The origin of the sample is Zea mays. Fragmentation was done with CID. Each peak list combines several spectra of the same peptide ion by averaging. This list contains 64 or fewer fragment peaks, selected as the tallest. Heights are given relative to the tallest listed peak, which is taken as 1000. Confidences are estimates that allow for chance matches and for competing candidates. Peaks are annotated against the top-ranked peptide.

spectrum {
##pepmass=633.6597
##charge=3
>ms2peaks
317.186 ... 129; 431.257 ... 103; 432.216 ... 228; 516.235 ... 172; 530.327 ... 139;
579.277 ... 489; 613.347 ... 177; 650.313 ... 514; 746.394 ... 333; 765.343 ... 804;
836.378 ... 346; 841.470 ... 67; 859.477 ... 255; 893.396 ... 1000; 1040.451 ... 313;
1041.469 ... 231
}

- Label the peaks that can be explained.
  317.19 is y(3) +AAR, 432.22 is y(4) +D, 579.28 is y(5) +F, 650.31 is y(6) +A, 765.34 is y(7) +D, 836.38 is y(8) +A, 893.40 is y(9) +G, 1040.45 is y(10) +F, 431.26 is b(4), 530.33 is b(5) +V, 746.39 is b(7) +TD, 859.48 is b(8) +L, 841.47 is b(8)-H2O, 1041.47 is y(10) iso1

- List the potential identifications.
  LVAFVTDLFGADAFDAAR, 99%